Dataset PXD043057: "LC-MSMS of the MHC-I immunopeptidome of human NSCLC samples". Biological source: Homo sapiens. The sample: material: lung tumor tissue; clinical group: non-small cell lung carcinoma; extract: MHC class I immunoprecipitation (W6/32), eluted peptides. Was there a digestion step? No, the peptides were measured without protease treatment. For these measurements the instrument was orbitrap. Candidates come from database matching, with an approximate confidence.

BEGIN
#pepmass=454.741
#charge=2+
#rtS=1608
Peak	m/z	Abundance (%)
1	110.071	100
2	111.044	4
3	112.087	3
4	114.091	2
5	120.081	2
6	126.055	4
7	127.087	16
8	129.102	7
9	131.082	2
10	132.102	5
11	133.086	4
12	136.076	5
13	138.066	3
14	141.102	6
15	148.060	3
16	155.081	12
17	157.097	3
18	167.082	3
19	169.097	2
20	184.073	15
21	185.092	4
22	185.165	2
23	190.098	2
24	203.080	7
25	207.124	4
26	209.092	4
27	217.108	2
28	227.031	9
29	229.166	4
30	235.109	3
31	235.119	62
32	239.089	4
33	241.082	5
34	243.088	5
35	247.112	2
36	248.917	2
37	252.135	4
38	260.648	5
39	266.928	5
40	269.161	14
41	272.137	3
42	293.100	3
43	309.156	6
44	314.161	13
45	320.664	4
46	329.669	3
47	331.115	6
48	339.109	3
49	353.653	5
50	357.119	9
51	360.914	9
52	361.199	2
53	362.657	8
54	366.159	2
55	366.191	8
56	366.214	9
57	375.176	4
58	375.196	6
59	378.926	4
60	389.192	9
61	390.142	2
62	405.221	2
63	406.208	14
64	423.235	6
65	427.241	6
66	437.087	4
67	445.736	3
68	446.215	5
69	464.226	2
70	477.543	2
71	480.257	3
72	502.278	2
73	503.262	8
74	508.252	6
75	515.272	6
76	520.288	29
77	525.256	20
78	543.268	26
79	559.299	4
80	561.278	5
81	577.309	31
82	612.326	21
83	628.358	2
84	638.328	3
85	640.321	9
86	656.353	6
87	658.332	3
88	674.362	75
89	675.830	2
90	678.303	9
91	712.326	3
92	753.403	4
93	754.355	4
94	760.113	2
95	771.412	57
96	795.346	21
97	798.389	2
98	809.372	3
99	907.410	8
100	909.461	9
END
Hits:
#1 HPPGPGPHL, probability 99%
Elemental formula: C42H61N13O10
Monoisotopic mass: 907.4664 Da
Explained intensity: 64%
Bonds covered: 8 of 8
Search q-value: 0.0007
From protein: Protein PAT1 homolog 1 (PATL1, Q86TB9)
Order not fixed by the main ion series: none
Explained peaks:
y(1)+ +L 132.10
y(2)+ +H 269.16
y(3)+ +P 366.21
y(4)+ +G 423.24
y(5)+ +P 520.29
y(5)++ 260.65
y(6)+ +G 577.31
y(7)+ +P 674.36
y(8)+ +P 771.41
b(2)+ +HP 235.12
b(4)+ +PG 389.19
b(6)+ +PG 543.27
b(6)++ 272.14
b(7)+ +P 640.32
b(7)++ 320.66
y(1)-H2O+ 114.09
b(2)-H2O+ 217.11
b(3)-H2O+ 314.16
b(6)-H2O+ 525.26
a(2)+ 207.12
a(4)+ 361.20
a(6)+ 515.27
a(7)+ 612.33
parent-H2O++ 445.74
internal PG-CO 127.09
internal PG 155.08
internal PPG 252.14
internal PGPG 309.16
internal PPGPG 406.21
internal PPGPGP 503.26
imm. H 110.07